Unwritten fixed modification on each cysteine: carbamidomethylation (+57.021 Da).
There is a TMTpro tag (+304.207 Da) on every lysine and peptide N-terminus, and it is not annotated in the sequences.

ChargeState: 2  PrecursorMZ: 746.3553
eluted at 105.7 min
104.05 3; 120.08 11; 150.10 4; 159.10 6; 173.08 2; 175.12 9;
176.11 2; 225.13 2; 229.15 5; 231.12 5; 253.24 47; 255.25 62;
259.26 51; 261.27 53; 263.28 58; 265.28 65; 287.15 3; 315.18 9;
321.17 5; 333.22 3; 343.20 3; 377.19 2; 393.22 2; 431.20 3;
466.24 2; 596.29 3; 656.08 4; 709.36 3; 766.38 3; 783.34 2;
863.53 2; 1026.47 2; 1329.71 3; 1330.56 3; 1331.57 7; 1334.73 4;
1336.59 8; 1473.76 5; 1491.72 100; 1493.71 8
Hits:
1. CMLGMEFSGR - 70%
2. something else - 30%
Annotated peaks: F immonium = 120.08 | y1 = 175.12 | b3 = 709.36 | b2 = 596.29 | b4 = 766.38 | M immonium = 104.05 | b6 = 1026.47 | y7 = 783.34 | y4 = 466.24

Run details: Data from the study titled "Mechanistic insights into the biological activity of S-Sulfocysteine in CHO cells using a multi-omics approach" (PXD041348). The material is from Cricetulus griseus. Experimental condition: run type: fraction series; strain: CHO-K1 GS; material: cells; extract: tryptic peptides, high pH reversed-phase fraction; fraction: fraction 3. The protease used was trypsin. Acquisition was done on timsTOF Pro.